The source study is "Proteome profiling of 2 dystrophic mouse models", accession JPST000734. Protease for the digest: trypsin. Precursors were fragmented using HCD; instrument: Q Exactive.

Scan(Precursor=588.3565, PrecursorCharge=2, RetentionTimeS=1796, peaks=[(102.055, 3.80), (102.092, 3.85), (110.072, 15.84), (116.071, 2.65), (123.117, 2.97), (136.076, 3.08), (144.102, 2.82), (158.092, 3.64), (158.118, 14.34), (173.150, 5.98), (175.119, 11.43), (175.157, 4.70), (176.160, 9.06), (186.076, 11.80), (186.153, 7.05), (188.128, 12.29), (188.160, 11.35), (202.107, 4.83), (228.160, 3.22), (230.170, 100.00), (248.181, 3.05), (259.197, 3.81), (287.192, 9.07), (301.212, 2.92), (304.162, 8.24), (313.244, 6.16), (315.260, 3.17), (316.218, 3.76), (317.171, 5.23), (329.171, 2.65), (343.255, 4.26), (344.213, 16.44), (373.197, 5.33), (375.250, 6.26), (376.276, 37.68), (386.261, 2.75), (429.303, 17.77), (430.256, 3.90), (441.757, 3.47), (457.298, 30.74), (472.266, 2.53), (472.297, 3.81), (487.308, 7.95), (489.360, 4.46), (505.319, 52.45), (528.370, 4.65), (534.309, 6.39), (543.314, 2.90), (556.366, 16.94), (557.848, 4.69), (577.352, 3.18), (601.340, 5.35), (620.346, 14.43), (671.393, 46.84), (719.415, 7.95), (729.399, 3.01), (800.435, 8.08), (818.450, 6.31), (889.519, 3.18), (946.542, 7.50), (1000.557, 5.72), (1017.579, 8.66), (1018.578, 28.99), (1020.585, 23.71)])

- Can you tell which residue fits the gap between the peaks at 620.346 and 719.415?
  A residue mass of 99.068, that of valine (V), matches the observed gap of 99.069.

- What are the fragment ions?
  230.170 whole tag; 505.319 y2; 671.393 b5; 376.276 y1; 457.298 b3; 429.303 a3; 556.366 b4; 344.213 b2; 620.346 y3; 287.192 b1; 800.435 b6; 487.308 y2-H2O; 719.415 y4; 528.370 a4; 259.197 a1; 102.055 imm(E); 316.218 a2; 889.519 y6

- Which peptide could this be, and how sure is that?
    [TMT6plex]-GGLVDEK[TMT6plex] - near certain

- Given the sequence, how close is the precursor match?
  By calculation the m/z is 588.3554, which means an error of +1.8 ppm.

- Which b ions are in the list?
  b1, b2, b3, b4, b5 and b6.